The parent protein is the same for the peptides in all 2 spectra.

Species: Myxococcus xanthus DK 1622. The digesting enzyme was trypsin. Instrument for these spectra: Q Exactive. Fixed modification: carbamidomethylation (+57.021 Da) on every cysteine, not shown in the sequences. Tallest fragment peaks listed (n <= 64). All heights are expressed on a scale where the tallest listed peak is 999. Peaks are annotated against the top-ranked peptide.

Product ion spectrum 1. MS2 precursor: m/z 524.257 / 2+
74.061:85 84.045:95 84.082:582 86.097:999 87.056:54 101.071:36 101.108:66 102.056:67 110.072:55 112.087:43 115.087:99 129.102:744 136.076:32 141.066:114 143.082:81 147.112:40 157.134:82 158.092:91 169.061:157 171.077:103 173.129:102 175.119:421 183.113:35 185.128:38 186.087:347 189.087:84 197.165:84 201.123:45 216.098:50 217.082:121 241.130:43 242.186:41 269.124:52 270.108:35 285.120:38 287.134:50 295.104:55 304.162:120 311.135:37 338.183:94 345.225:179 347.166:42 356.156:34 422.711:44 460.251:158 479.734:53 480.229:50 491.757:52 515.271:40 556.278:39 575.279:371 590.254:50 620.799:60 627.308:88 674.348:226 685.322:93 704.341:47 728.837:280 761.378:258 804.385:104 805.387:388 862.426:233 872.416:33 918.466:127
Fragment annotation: y1 +R = 175.119, y3 +AV = 345.225, y4 +D = 460.251, y5 +D = 575.279, y6 +V = 674.348, y7 +S = 761.378, y8 +T = 862.426, b2 +AN = 186.087, b3 +T = 287.134, y8-H2O++ = 422.711, y9-H2O++ = 479.734, y9-NH3++ = 480.229, b2-NH3 = 169.061, b3-H2O = 269.124, b3-NH3 = 270.108, b4-H2O = 356.156, a2 = 158.092, T immonium = 74.061, N immonium = 87.056, R-NH3 immonium = 112.087
Proposed peptide: ANTSVDDAVR
Assignment confidence: 99%

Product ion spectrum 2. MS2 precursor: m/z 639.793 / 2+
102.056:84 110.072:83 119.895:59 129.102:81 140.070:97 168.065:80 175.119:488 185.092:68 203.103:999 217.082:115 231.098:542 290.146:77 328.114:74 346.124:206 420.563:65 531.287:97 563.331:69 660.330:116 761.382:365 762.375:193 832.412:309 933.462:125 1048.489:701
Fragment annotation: y1 +R = 175.119, y2 +D = 290.146, y4 +QL = 531.287, y5 +E = 660.330, y6 +T = 761.382, y7 +A = 832.412, y8 +T = 933.462, y9 +D = 1048.489, b2 +TE = 231.098, b3 +D = 346.124, b3-H2O = 328.114, a2 = 203.103, DT internal = 217.082, E immonium = 102.056
Proposed peptide: TEDTATEQLDR
Assignment confidence: 99%

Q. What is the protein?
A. Uncharacterized protein (MXAN_0816, Q1DE44).

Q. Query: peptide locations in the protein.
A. TEDTATEQLDR (441-451), ANTSVDDAVR (574-583).

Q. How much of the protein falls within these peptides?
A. 21 of 796 amino acid residues (3%).